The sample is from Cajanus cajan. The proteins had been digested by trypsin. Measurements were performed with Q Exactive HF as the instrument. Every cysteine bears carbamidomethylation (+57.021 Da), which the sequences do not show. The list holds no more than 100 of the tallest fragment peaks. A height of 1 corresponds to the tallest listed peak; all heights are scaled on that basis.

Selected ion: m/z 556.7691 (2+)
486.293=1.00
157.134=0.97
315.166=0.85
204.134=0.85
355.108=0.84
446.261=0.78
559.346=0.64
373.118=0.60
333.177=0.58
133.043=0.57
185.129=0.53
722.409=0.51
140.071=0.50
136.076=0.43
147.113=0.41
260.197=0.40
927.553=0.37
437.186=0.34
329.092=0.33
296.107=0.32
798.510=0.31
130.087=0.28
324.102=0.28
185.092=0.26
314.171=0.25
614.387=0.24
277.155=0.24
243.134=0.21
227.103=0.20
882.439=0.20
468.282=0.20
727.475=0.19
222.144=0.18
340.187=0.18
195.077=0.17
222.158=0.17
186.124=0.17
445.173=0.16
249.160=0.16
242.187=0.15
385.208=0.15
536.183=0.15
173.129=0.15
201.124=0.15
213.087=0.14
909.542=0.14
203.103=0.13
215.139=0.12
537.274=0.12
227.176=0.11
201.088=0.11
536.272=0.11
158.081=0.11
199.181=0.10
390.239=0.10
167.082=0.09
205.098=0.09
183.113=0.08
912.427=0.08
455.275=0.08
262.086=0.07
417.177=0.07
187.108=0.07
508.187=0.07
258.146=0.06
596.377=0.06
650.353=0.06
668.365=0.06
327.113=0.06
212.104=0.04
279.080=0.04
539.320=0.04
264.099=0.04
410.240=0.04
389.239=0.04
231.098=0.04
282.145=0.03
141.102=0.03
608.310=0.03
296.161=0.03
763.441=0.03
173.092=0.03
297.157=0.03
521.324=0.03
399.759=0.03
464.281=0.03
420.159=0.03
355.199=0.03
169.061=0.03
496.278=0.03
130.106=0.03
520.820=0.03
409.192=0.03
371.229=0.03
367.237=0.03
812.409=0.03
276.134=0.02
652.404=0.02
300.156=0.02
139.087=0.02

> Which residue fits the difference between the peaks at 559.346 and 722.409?
The gap equals 163.063 and corresponds to tyrosine (Y), which has a residue mass of 163.063.

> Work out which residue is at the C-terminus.
The residue is lysine (K).

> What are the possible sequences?
ETCYLLEGK
Probability: 0.99
Other possibilities: none in contention

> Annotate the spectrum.
y1-17 (130.087) | imm(C(cam)) (133.043) | imm(Y) (136.076) | y1 (147.113) | y2-18 (186.124) | y2-17 (187.108) | a2 (203.103) | y2 (204.134) | b2-18 (213.087) | b2 (231.098) | int. LEG-18 (282.145) | int. LEG (300.156) | y3-18 (315.166) | y3 (333.177) | b3-18 (373.118) | int. YLL (390.239) | int. CYL (437.186) | y4 (446.261) | b4-18 (536.183) | y5 (559.346) | y6 (722.409) | y7 (882.439)
Likely interfering peptide: ALEALKPELK (2+, m/z 556.34): b2 (185.129) | y2 (260.197) | b3 (314.171) | b4 (385.208) | y3 (389.239) | y4 (486.293) | y5 (614.387) | y6 (727.475) | y7 (798.510) | y8 (927.553)